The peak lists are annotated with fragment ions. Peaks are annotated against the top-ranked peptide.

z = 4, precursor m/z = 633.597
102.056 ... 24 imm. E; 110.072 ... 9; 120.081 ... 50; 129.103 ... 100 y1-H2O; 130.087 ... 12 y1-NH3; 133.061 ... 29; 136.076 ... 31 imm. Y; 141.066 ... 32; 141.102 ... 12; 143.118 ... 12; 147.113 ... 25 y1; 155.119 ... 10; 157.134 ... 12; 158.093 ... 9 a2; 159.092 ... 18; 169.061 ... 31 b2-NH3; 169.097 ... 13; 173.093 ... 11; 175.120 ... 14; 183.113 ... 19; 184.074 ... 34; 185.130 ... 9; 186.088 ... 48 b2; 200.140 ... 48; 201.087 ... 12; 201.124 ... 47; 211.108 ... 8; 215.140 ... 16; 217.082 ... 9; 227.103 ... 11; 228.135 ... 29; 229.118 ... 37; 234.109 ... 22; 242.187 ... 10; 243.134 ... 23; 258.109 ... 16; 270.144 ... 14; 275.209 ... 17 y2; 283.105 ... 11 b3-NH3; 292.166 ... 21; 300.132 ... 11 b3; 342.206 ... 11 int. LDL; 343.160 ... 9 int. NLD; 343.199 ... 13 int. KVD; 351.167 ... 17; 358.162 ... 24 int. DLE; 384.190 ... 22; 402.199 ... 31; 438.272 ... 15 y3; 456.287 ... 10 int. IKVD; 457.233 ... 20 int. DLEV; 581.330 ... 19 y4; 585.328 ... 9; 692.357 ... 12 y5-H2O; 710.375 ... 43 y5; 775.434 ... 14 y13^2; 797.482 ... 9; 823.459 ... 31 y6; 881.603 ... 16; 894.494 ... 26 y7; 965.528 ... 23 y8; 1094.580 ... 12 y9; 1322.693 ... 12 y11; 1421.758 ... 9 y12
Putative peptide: ANNLDLEVIKVDLEAAIEE[Methyl]YKK
Confidence in the match: fairly high
Mods: methylation on E19
Formula: C113H187N27O38
Theoretical neutral mass: 2530.3530 Da
Share of listed intensity explained: 47%

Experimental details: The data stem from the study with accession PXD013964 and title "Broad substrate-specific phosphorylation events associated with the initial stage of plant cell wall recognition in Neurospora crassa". The sample material stems from Neurospora crassa. Sample details: strain: FGSC 2489; genotype: wild type; medium: Vogel's salts, pre-grown on 2% sucrose; treatment: cellobiose; dose: 0.5%; time: 2 minute. Peptides were produced with trypsin as the protease. The instrument in this experiment was Q Exactive.